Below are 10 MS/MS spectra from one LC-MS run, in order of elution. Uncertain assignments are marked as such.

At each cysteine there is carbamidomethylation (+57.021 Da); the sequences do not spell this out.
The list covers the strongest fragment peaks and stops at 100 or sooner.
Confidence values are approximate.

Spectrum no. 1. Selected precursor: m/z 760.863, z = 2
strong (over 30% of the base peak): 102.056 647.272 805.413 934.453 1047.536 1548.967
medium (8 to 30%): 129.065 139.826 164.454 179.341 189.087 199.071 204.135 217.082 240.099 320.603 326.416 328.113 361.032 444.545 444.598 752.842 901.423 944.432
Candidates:
* DTEQIESERTQGK (90%)
Residues the ladder does not order: D1-T2, E3-Q4, S7-Q11, G12-K13
Peak labels: imm E (102.056), a2+ (189.087), b2-H2O+ (199.071), y2+ (204.135), b2+ (217.082), b3-H2O+ (328.113), y7+ (805.413), y8+ (934.453), y9+ (1047.536)

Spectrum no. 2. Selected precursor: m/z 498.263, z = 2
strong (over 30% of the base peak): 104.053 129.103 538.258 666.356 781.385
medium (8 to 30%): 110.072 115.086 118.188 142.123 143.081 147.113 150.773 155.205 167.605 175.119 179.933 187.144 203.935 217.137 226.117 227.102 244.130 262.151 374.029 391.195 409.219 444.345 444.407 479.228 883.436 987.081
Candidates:
* LTDKEFSR (99%)
Residues the ladder does not order: L1-T2
Peak labels: y1+ (175.119), a2+ (187.144), y2+ (262.151), y6++ (391.195), y3+ (409.219), y4+ (538.258), y5+ (666.356), y6+ (781.385)

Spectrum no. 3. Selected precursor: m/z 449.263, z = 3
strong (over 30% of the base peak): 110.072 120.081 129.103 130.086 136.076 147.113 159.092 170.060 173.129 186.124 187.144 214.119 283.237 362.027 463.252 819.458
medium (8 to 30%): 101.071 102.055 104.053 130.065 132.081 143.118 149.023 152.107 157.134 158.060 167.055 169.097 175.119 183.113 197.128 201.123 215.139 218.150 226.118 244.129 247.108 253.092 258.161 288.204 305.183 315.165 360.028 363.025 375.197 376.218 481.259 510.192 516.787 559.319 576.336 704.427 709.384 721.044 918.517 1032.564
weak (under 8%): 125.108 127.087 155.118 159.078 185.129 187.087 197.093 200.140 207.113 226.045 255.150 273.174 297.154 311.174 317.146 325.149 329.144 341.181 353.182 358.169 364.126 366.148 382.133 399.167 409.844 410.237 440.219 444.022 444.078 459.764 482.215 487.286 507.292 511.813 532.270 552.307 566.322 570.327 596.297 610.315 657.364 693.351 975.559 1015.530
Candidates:
* LTVNVDKISASAK (99%)
Residues the ladder does not order: L1-T2
Peak labels: y1-H2O+ (129.103), y1-NH3+ (130.086), y1+ (147.113), a2+ (187.144), b2-H2O+ (197.128), y2-H2O+ (200.140), y2-NH3+ (201.123), b2+ (215.139), y2+ (218.150), internal-TVN-H2O (297.154), y3+ (305.183), internal-TVN (315.165), internal-SASA (317.146), internal-NVD (329.144), y4+ (376.218), y8++ (410.237), y9++ (459.764), y5+ (463.252), y10++ (516.787), y11++ (566.322), y6+ (576.336), y7+ (704.427), y8+ (819.458), y9+ (918.517), y10-NH3+ (1015.530), y10+ (1032.564)

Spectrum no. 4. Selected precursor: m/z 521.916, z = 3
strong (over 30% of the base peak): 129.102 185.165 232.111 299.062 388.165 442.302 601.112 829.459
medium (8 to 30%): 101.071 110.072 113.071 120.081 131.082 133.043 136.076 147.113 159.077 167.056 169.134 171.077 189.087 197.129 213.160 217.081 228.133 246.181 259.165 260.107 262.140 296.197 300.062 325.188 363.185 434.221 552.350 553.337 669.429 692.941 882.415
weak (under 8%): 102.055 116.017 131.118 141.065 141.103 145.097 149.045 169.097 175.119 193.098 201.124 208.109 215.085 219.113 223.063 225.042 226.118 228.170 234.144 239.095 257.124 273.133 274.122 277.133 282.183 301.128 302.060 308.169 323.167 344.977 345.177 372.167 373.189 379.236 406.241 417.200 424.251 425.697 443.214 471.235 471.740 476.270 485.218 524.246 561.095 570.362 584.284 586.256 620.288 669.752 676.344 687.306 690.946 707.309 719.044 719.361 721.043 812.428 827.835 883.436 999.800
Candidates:
* GTSEVAHYVADATDK (90%)
Residues the ladder does not order: G1-T2, S3-H7, A10-D11
Peak labels: imm E (102.055), imm H (110.072), y1-H2O+ (129.102), a2+ (131.082), imm Y (136.076), b2-H2O+ (141.065), y1+ (147.113), b2+ (159.077), y2+ (262.140), y3-H2O+ (345.177), y3+ (363.185), y4-NH3+ (417.200), y4+ (434.221), y6+ (620.288), y7+ (719.361), y8+ (882.415)

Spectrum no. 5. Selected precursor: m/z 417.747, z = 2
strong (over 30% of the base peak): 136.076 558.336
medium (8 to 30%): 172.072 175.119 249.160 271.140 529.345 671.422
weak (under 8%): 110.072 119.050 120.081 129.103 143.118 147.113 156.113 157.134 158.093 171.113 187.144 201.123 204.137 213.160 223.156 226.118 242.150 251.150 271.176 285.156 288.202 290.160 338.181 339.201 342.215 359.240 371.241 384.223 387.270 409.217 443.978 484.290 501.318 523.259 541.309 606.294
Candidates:
* YLGNVLR (99%)
Residues the ladder does not order: none
Peak labels: imm Y (136.076), internal-LG-CO (143.118), y1-NH3+ (158.093), internal-LG (171.113), internal-GN (172.072), y1+ (175.119), internal-VL (213.160), a2+ (249.160), internal-GNV (271.140), y2-NH3+ (271.176), internal-LGN (285.156), y2+ (288.202), internal-LGNV (384.223), y3+ (387.270), y4-NH3+ (484.290), y4+ (501.318), y5-NH3+ (541.309), y5+ (558.336), y6+ (671.422)
Another precursor seems to contribute: HLSANTVGIALR [z=3] - b2+ (251.150), b3+ (338.181), y3+ (359.240), b4+ (409.217), b5+ (523.259), y5+ (529.345)

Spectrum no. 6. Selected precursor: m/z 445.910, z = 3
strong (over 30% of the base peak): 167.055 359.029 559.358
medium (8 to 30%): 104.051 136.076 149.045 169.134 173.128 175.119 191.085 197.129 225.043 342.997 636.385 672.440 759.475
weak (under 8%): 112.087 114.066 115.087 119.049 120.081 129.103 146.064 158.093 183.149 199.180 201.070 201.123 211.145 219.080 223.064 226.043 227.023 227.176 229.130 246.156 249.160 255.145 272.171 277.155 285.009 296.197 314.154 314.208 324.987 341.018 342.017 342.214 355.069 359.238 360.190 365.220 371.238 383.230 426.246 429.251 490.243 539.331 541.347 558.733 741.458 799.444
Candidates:
* LYPVYPLAM[Oxidation]PR (90%)
Residues the ladder does not order: L1-Y2, P3-L7, A8-M9
Peak labels: imm M (104.051), imm R-NH3 (112.087), imm Y (136.076), y1-NH3+ (158.093), y1+ (175.119), a2+ (249.160), y2-NH3+ (255.145), y2+ (272.171), b2+ (277.155), y4-CH4SO+ (426.246), y4+ (490.243), y5-CH4SO+ (539.331), y6-CH4SO+ (636.385), y7-CH4SO+ (799.444)
Another precursor seems to contribute: MSILSLAR [z=2] - b2+ (219.080), y2+ (246.156), y3+ (359.238), y5+ (559.358), y6+ (672.440), y7+ (759.475)

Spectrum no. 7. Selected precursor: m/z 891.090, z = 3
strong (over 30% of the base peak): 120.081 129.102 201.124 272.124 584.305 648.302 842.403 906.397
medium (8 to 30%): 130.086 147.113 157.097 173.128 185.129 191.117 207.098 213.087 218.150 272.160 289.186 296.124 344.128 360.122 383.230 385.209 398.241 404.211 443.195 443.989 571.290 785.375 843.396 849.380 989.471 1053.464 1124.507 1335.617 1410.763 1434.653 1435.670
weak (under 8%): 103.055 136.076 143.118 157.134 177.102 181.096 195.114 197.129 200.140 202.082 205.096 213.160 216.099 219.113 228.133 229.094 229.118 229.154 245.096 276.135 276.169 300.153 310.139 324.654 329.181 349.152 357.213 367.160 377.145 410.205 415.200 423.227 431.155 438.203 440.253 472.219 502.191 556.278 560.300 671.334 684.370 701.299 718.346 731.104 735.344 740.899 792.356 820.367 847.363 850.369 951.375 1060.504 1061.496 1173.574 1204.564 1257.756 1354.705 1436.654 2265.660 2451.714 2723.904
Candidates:
* GVDLMNSFKPDMVIAFGGGSPM[Oxidation]DAAK (99%)
Residues the ladder does not order: G1-V2, M5-D11, V13-I14, P21-M22
Peak labels: imm F (120.081), a2+ (129.102), y1-NH3+ (130.086), y1+ (147.113), b2+ (157.097), internal-IA-CO (157.134), internal-FG-CO (177.102), internal-IA (185.129), internal-AF-CO (191.117), y2-H2O+ (200.140), y2-NH3+ (201.124), internal-NS (202.082), internal-FG (205.096), internal-PD (213.087), internal-VI (213.160), y2+ (218.150), internal-AF (219.113), internal-DL (229.118), internal-PM[Oxidation] (245.096), b3+ (272.124), y3-NH3+ (272.160), internal-AFG (276.135), internal-FK (276.169), y3+ (289.186), y6++ (324.654), internal-PDM (344.128), internal-NSF (349.152), a4+ (357.213), internal-PM[Oxidation]D (360.122), b4+ (385.209), y4+ (404.211), internal-PDMV (443.195), internal-KPDM (472.219), internal-PDMVI (556.278), y6-CH4SO+ (584.305), y6+ (648.302), y7-CH4SO+ (671.334), y7+ (735.344), y9-CH4SO+ (785.375), y8+ (792.356), y10-CH4SO+ (842.403), b8-NH3+ (847.363), y9+ (849.380), y10+ (906.397), y11-CH4SO+ (989.471), y11+ (1053.464), y12-CH4SO+ (1060.504), y12+ (1124.507), b11+ (1204.564), b12+ (1335.617)

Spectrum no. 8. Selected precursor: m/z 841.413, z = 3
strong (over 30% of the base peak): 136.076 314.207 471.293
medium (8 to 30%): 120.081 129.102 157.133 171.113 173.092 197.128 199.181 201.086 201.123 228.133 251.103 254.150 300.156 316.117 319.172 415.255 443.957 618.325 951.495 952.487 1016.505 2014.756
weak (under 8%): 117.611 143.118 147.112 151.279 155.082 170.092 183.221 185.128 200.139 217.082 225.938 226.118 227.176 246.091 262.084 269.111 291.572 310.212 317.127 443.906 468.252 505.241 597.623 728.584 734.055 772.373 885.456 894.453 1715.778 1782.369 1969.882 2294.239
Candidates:
* ALDMQEENATALNGLGYILADSGR (90%)
Residues the ladder does not order: A1-L2, M4-L15, Y17-I18, A20-D21, S22-R24
Peak labels: imm Y (136.076), a2+ (157.133), b2+ (185.128), internal-GLG (228.133), b3+ (300.156), y3+ (319.172), y5+ (505.241), y6+ (618.325), y8+ (894.453), y9+ (951.495)

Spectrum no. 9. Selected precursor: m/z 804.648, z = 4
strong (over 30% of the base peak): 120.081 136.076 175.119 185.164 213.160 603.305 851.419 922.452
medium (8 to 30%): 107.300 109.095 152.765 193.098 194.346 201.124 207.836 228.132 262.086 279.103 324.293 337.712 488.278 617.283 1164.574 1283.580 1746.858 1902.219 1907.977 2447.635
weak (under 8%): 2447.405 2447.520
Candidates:
* VIFDM[Oxidation]TGVTALNIASAMNGEELATFDELAR (30%)
* VIFDMTGVTALNIASAM[Oxidation]NGEELATFDELAR (30%)
The doubt is over which residue is modified.
Peak labels, taking the likeliest candidate: imm F (120.081), y1+ (175.119), a2+ (185.164), internal-VT (201.124), b2+ (213.160), internal-LN (228.132), y4+ (488.278), y5+ (603.305), y7+ (851.419), y8+ (922.452), b11+ (1164.574)

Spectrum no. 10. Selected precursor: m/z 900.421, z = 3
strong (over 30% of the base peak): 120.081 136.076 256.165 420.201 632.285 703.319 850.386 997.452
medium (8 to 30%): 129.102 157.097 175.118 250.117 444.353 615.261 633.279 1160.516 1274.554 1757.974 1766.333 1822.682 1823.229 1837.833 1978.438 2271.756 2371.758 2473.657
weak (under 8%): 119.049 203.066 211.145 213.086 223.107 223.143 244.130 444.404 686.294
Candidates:
* GVVFSDDGSIVSYVNYFFAPDMNR (90%)
Residues the ladder does not order: G1-V2, F4-V14, P20-D21, M22-N23
Peak labels: imm F (120.081), a2+ (129.102), imm Y (136.076), b2+ (157.097), y1+ (175.118), internal-SD (203.066), internal-PD (213.086), b3+ (256.165), y3+ (420.201), y5+ (632.285), y6-NH3+ (686.294), y6+ (703.319), y7+ (850.386), y8+ (997.452), y9+ (1160.516), y10+ (1274.554)

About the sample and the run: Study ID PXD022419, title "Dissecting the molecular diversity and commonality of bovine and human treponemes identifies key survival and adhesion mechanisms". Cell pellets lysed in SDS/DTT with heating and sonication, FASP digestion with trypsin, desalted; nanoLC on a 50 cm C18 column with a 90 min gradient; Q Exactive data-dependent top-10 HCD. Sample conditions: material: cell pellet. Cleaved with trypsin. Data were collected on Q Exactive.